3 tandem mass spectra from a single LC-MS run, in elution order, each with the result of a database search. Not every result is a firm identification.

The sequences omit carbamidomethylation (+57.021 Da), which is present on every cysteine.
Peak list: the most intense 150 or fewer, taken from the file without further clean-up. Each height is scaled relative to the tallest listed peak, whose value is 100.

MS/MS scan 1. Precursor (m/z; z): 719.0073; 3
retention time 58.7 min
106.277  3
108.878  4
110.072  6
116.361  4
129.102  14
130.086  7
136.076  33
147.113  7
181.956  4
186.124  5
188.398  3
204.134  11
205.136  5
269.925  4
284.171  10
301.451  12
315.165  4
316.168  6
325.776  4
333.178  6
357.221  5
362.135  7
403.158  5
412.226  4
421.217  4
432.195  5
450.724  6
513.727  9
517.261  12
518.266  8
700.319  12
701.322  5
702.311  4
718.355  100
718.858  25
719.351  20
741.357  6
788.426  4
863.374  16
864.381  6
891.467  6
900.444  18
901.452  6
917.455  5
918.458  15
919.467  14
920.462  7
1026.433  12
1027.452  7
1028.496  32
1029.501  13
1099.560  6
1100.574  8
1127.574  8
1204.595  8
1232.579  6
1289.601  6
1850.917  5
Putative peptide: ISRVEAEDAGVYYCQQHK as its M+2 isotope
Match confidence: near certain, 99%
Molecular formula: C92H141N27O31S
Explained intensity: 39%
Stretches of unproven order: I1-R3, V4-D8, A9-G10, C14-Q15
Assigned peaks:
Imm-H 110.07
y1-H2O 129.10
y1-NH3 130.09
Imm-Y 136.08
y1 147.11
y2 284.17
b3 357.22
y3 412.23
y6 2+ 432.20
b8 2+ 450.72
y7 2+ 513.73
y5 700.32
y5 13C 701.32
y6 863.37
y6 13C 864.38
b8 900.44
b8 13C 901.45
y7 1026.43
b10 1028.50
b10 13C 1029.50
b11 1127.57

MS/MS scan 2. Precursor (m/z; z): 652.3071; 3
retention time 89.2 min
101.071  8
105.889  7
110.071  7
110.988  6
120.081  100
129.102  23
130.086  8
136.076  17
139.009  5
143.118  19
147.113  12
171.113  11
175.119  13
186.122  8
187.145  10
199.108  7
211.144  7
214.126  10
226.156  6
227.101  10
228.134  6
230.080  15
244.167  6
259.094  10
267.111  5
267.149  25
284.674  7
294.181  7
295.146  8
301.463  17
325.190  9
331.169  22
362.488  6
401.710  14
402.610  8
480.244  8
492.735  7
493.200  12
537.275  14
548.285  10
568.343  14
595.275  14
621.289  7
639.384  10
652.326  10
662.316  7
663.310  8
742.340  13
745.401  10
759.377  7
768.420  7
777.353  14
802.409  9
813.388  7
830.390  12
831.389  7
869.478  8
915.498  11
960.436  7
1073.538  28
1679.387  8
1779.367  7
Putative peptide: FFEEVNDPAKNDMLER as its M+1 isotope
Match confidence: very likely, 90%
Molecular formula: C85H128N22O29S
Explained intensity: 31%
Stretches of unproven order: E3-D7, P8-K10, M13-E15
Assigned peaks:
Imm-F 120.08
y1 175.12
a2 267.15
b2 295.15
y9 2+ 537.28
y4 548.29
y5 663.31
y6 777.35
y14 2+ 830.39
y9 1073.54

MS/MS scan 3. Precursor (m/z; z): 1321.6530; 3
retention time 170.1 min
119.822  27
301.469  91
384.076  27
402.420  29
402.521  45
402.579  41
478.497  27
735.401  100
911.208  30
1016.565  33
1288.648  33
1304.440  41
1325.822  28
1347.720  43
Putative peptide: YLNQDYAELRDQCLEAGALFQDPSFPALPSSLGFK as its M+2 isotope
Match confidence: toss-up, 55%
Assigned peaks:
y7 735.40
y10 1016.57
y13 1347.72

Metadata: The sample was obtained from Sus scrofa domesticus. Digestion: trypsin. Instrument: Q Exactive HF (fragmentation by HCD).